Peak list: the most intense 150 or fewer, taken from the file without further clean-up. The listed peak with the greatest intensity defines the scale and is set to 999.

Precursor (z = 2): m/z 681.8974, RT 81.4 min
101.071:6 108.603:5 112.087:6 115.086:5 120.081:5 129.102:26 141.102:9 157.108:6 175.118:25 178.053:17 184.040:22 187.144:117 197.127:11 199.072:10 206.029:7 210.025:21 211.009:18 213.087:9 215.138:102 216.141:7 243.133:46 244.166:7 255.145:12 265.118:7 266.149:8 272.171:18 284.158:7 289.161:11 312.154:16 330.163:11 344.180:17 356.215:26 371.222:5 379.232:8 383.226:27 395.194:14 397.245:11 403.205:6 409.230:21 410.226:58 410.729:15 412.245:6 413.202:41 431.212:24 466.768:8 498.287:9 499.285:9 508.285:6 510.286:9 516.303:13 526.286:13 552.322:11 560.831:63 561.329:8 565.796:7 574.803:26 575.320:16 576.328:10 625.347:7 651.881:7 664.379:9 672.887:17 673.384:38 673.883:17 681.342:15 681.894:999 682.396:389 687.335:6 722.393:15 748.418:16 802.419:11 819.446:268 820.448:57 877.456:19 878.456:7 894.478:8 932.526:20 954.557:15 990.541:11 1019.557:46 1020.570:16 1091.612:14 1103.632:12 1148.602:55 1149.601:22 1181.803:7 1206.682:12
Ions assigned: immonium R-NH3 = 112.087; y1-H2O = 157.108; y1 = 175.118; a2 = 215.138; a2 iso1 = 216.141; b2 = 243.133; y2-NH3 = 255.145; y2 = 272.171; int(LES-H2O) = 312.154; int(LES) = 330.163; b3 = 356.215; y6^2 = 383.226; y3 = 409.230; y9-NH3^2 = 552.322; y9^2 = 560.831; y9^2 iso1 = 561.329; y10^2 = 625.347; parent-H2O^2 = 672.887; parent-NH3^2 = 673.384; parent-NH3^2 iso1 = 673.883; parent^2 = 681.894; parent^2 iso1 = 682.396; y6-NH3 = 748.418; y7-NH3 = 877.456; y7-NH3 iso1 = 878.456; y7 = 894.478; b8 = 954.557; y8-NH3 = 990.541; b9 = 1091.612; y9-NH3 = 1103.632
Assignment: LELLESIRHPR 0.99
Modified residues: none | Molecular formula: C60H103N19O17 | Theoretical neutral mass: 1361.7779 Da | Error: +1.7 ppm | Bonds covered: 8 of 10 | Precursor neutral mass: 1361.780 Da

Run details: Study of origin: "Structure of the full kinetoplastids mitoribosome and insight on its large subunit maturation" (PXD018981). The study covers Leishmania tarentolae and Trypanosoma cruzi cruzi. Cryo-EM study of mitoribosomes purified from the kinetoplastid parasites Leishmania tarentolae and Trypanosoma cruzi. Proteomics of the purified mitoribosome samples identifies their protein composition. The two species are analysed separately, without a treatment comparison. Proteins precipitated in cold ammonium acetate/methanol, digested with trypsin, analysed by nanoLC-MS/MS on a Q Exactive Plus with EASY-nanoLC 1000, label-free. Digest: trypsin.